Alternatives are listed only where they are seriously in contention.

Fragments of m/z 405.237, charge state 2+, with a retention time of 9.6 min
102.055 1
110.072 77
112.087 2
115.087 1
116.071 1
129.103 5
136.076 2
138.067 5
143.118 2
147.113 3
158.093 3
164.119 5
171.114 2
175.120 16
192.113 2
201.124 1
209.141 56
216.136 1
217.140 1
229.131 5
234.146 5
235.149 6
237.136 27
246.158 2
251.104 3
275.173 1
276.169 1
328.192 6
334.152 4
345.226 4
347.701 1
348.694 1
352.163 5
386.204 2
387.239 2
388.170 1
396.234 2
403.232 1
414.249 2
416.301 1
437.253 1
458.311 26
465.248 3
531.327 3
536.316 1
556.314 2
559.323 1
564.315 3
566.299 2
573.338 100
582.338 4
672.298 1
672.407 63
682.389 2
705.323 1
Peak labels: imm H (110.072) | imm R-NH3 (112.087) | int(VA-CO) (143.118) | y1-NH3 (158.093) | int(VA) (171.114) | y1 (175.120) | a2 (209.141) | y2-NH3 (229.131) | b2 (237.136) | y2 (246.158) | b3-H2O (334.152) | y3 (345.226) | b3 (352.163) | precursor-H2O(2+) (396.234) | a4 (437.253) | y4 (458.311) | b4 (465.248) | y5-NH3 (556.314) | b5 (564.315) | y5 (573.338) | y6 (672.407)
Leading candidate: HVDIVAR, firm
Elemental formula: C35H60N12O10; Calculated monoisotopic mass: 808.4555 Da; Share of listed intensity explained: 84%; Backbone bonds with an ion: 6 of 6; Source protein: Amidohydrolase family protein (DVU_2820, Q727N5); Measured neutral mass: 808.459 Da

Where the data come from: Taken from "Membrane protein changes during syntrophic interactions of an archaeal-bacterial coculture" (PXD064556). Species in the dataset: Nitratidesulfovibrio vulgaris str. Hildenborough and Methanococcus maripaludis S2. Sample conditions: material: whole cells; medium: CCMA medium, anaerobic, 37 °C; time: stationary phase. The proteins had been digested by trypsin. Recorded with HCD fragmentation (instrument: Orbitrap Exploris 480).